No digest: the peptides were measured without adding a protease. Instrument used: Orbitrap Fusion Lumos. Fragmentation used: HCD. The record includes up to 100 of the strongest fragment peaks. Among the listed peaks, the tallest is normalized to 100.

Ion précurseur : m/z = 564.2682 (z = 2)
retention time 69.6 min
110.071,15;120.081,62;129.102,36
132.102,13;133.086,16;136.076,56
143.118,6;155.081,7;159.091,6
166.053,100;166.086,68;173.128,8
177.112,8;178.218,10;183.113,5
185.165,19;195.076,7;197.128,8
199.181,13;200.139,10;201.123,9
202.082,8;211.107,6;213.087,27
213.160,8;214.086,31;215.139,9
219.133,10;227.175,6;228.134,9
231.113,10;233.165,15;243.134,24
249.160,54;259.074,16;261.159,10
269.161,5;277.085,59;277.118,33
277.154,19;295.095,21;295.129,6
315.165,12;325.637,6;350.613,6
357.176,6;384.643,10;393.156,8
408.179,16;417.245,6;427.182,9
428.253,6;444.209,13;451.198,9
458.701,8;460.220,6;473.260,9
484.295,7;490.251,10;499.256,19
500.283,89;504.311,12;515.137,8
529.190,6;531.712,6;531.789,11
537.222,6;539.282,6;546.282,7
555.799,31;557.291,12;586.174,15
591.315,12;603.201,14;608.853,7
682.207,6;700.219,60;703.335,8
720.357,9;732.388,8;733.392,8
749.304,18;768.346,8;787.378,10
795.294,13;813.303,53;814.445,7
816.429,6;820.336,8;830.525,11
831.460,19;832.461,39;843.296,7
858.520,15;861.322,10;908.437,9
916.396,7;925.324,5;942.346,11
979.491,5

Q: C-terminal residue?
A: The residue is methionine (M).

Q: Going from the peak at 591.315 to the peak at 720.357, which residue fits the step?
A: Measured gap 129.042 versus residue mass 129.043: a match to glutamate (E).

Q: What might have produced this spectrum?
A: {"YLSNLELEM[+15.9949]": 0.99}

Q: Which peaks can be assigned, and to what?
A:
ion	m/z
imm Y	136.076
y1	166.053
a2	249.160
y2-H2O	277.085
b2	277.154
y2	295.095
internal-LSN	315.165
internal-NLE	357.176
y3	408.179
internal-LSNL	428.253
internal-SNLE	444.209
b4-H2O	460.220
y4	537.222
b5	591.315
b6-NH3	703.335
b6	720.357
y7-CH4SO	787.378

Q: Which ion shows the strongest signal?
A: The peak at m/z 166.053 belongs to y1, i.e. the last residue (M), charge 1+.

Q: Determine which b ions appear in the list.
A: b2, b5 and b6.

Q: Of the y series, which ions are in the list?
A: y1, y2, y3 and y4.